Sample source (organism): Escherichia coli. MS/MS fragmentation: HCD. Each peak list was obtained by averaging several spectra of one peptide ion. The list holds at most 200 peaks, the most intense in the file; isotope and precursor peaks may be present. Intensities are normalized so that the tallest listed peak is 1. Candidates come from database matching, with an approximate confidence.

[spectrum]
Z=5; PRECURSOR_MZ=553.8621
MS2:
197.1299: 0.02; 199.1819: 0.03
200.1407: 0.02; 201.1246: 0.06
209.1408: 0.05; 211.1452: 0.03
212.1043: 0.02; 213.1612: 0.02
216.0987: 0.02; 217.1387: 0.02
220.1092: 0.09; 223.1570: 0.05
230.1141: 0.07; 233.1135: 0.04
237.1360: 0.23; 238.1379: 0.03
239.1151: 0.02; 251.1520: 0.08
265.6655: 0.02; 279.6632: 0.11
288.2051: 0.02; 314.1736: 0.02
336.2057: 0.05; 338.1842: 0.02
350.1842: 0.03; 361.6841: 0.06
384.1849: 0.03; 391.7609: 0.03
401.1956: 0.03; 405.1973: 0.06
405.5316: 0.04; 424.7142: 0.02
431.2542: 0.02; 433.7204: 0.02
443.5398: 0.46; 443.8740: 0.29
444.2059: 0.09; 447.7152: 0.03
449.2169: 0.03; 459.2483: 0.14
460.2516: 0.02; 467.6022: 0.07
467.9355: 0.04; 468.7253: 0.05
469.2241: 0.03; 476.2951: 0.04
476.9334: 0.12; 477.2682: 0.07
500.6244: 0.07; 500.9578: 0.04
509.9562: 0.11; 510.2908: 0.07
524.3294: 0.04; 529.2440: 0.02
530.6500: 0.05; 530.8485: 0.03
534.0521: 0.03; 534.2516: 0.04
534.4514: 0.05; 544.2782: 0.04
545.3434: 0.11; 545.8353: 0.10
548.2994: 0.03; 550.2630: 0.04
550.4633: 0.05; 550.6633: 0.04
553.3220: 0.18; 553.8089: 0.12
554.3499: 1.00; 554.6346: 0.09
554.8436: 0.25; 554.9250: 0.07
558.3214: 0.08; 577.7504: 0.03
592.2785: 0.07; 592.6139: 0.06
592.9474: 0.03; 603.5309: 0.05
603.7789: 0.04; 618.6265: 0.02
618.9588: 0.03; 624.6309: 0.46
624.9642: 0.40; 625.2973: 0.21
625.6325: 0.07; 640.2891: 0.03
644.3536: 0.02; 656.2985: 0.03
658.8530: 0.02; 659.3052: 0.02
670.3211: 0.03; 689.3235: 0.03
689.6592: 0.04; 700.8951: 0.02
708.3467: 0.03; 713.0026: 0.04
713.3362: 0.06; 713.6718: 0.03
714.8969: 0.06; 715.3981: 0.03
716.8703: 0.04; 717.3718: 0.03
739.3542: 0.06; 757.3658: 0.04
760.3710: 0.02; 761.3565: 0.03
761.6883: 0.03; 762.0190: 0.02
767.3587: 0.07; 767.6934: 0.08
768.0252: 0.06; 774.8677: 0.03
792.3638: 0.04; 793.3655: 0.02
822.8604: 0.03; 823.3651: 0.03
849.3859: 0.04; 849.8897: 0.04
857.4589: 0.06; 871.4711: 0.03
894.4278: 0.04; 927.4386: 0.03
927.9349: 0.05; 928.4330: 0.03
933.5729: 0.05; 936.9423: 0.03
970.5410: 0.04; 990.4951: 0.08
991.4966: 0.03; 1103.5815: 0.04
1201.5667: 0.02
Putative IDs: {"VHTQYAGHPIAFDDRYGDREFDR": 0.99}
Mods: none
Matched intensity: 43%
Organism: Escherichia coli
Residues whose order the peaks leave open: I10-D13, G17-D18, R19-R23
Identified fragments: 209.14 -> a2; 237.14 -> b2; 238.14 -> b2 iso1; 338.18 -> b3; 361.68 -> y5 2+; 405.20 -> y9 3+; 405.53 -> y9 3+ iso1; 443.54 -> y10 3+; 443.87 -> y10 3+ iso1; 444.21 -> y10 3+ iso2; 447.72 -> b8 2+; 449.22 -> b4-NH3; 529.24 -> y8 2+; 534.05 -> y22 5+; 534.25 -> y22 5+ iso1; 534.45 -> y22 5+ iso2; 544.28 -> b10-NH3 2+; 550.26 -> precursor-H2O 5+; 550.46 -> precursor-NH3 5+; 550.66 -> precursor-NH3 5+ iso1; 592.28 -> y14 3+; 592.61 -> y14 3+ iso1; 592.95 -> y14 3+ iso2; 624.63 -> b16 3+; 624.96 -> b16 3+ iso1; 625.30 -> b16 3+ iso2; 625.63 -> b16 3+ iso3; 656.30 -> y10-NH3 2+; 659.31 -> internal PIAFDD; 670.32 -> y16 3+; 689.32 -> y17 3+; 689.66 -> y17 3+ iso1; 713.00 -> y18 3+; 713.34 -> y18 3+ iso1; 713.67 -> y18 3+ iso2; 739.35 -> b7-H2O; 757.37 -> b7; 767.36 -> y19 3+; 767.69 -> y19 3+ iso1; 768.03 -> y19 3+ iso2; 822.86 -> y13-NH3 2+; 823.37 -> y13-NH3 2+ iso1; 894.43 -> b8; 927.44 -> b16-H2O 2+; 927.93 -> b16-NH3 2+; 928.43 -> b16-NH3 2+ iso1